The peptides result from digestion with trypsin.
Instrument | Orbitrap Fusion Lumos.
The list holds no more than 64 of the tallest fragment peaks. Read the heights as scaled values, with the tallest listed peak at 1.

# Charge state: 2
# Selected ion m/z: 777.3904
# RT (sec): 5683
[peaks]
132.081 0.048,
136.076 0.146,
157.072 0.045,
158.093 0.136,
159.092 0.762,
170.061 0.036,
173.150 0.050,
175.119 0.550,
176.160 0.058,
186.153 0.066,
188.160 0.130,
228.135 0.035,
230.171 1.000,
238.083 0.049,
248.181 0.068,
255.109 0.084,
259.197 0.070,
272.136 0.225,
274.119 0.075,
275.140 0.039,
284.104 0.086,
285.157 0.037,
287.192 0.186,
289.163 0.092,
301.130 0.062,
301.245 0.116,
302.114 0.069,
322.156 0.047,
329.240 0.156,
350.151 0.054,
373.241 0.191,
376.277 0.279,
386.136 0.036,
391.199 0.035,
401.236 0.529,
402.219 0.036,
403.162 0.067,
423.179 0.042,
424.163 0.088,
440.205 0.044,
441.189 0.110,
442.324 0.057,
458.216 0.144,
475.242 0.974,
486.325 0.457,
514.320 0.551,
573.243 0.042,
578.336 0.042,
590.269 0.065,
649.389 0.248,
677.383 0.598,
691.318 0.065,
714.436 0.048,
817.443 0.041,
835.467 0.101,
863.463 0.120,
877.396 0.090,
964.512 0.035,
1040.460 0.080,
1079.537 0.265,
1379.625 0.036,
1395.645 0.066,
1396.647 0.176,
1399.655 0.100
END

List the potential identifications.
(tmt)-GNLYWTDWNR
Estimated probability: 0.99
Alternative assignments: none found

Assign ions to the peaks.
| m/z | ion |
|---|---|
| 175.12 | y1 |
| 289.16 | y2 |
| 475.24 | y3 |
| 590.27 | y4 |
| 691.32 | y5 |
| 877.40 | y6 |
| 1040.46 | y7 |
| 287.19 | b1 |
| 401.24 | b2 |
| 514.32 | b3 |
| 677.38 | b4 |
| 863.46 | b5 |
| 964.51 | b6 |
| 1079.54 | b7 |
| 158.09 | y1-NH3 |
| 272.14 | y2-NH3 |
| 458.22 | y3-NH3 |
| 573.24 | y4-NH3 |
| 259.20 | a1 |
| 373.24 | a2 |
| 486.33 | a3 |
| 649.39 | a4 |
| 835.47 | a5 |
| 228.14 | int. NL |
| 274.12 | int. DW-CO |
| 301.13 | int. WN |
| 302.11 | int. DW |
| 322.16 | int. YW-CO |
| 350.15 | int. YW |
| 391.20 | int. NLY |
| 403.16 | int. WTD |
| 136.08 | Y immonium |
| 159.09 | W immonium |
| 230.17 | tag ion |